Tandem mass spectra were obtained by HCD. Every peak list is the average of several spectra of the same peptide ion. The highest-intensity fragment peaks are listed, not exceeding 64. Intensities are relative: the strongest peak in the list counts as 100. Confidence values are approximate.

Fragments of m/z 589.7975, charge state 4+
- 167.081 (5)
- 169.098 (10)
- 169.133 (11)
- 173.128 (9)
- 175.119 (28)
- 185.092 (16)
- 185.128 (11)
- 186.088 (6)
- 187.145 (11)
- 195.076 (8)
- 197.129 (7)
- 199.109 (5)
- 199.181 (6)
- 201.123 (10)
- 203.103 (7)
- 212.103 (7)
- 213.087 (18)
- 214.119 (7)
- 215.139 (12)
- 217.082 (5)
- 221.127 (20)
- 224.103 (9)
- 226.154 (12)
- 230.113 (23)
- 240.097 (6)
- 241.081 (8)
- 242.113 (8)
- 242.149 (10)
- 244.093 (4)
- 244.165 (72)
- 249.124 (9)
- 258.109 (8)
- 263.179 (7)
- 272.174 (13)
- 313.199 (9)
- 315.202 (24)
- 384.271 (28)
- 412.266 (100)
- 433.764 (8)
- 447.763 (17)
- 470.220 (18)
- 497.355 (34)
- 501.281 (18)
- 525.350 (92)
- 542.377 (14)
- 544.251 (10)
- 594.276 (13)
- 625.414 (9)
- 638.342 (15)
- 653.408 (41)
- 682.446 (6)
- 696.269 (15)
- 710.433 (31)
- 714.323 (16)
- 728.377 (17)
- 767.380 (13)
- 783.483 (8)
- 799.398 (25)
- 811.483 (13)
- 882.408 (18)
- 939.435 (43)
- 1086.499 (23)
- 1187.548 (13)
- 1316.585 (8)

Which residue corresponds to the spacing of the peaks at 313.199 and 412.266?
It works out to 99.067, which fits valine (V) (residue mass 99.068).

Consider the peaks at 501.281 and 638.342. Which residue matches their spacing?
The gap equals 137.061 and corresponds to histidine (H), which has a residue mass of 137.059.

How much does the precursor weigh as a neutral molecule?
2355.161 Da, which is the difference m/z − 1.00728 multiplied by 4.

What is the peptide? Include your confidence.
RVGVLQGTTQETFGN(deam)EHWAPK - near certain

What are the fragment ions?
169.098 AP internal; 185.092 TT-H2O internal; 186.088 QG internal; 203.103 TT internal; 212.103 TQ-H2O internal; 221.127 TF-CO internal; 226.154 y2-H2O; 230.113 TQ internal; 240.097 QE-H2O internal; 242.149 LQ internal; 244.165 y2; 249.124 TF internal; 258.109 QE internal; 263.179 b5 2+; 313.199 b3; 315.202 y3; 384.271 a4; 412.266 b4; 447.763 b9-H2O 2+; 470.220 y8 2+; 497.355 a5; 501.281 y4; 525.350 b5; 594.276 y10 2+; 625.414 a6; 638.342 y5; 653.408 b6; 710.433 b7; 767.380 y6; 783.483 a8; 811.483 b8; 882.408 y7; 939.435 y8; 1086.499 y9; 1187.548 y10; 1316.585 y11

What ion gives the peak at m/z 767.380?
The signal at m/z 767.380 is annotated y6: the last 6 residues (EHWAPK), charge 1+.